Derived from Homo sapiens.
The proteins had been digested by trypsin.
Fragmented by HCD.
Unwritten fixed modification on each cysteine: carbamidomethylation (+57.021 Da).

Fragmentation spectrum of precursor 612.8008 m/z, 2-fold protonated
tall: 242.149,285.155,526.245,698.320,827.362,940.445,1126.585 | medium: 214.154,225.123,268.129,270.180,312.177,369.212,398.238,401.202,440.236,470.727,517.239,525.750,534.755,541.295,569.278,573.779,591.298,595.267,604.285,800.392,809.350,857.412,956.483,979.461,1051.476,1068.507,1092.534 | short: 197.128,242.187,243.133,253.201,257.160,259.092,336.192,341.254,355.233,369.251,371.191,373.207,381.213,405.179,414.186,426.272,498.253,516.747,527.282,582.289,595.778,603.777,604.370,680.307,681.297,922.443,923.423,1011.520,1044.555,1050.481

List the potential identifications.
(carb)-LQLEEEQHR, near certain

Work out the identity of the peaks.
940.445: y(7)
827.362: y(6)
285.155: b(2)
698.320: y(5)
526.245: y(8)-NH3 2+
242.149: int(QL)
569.278: y(4)
470.727: y(7) 2+
604.285: precursor-NH3 2+
312.177: y(2)
1068.507: y(8)
440.236: y(3)
534.755: y(8) 2+
1051.476: y(8)-NH3
268.129: b(2)-NH3
809.350: y(6)-H2O
398.238: b(3)
225.123: int(LE-H2O)
214.154: int(QL-CO)
923.423: y(7)-NH3
371.191: int(QLE)
922.443: y(7)-H2O
1050.481: b(8)
257.160: a(2)
414.186: y(6) 2+
527.282: b(4)
681.297: y(5)-NH3
259.092: int(EE)
405.179: y(6)-H2O 2+
680.307: y(5)-H2O
381.213: b(3)-NH3
243.133: int(LE)

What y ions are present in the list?
y2, y3, y4, y5, y6, y7 and y8.

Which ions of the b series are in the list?
b2, b3, b4 and b8.

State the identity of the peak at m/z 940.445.
m/z 940.445 is labelled y(7), which refers to the last 7 residues (LEEEQHR), charge 1+.

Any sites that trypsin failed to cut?
There are none.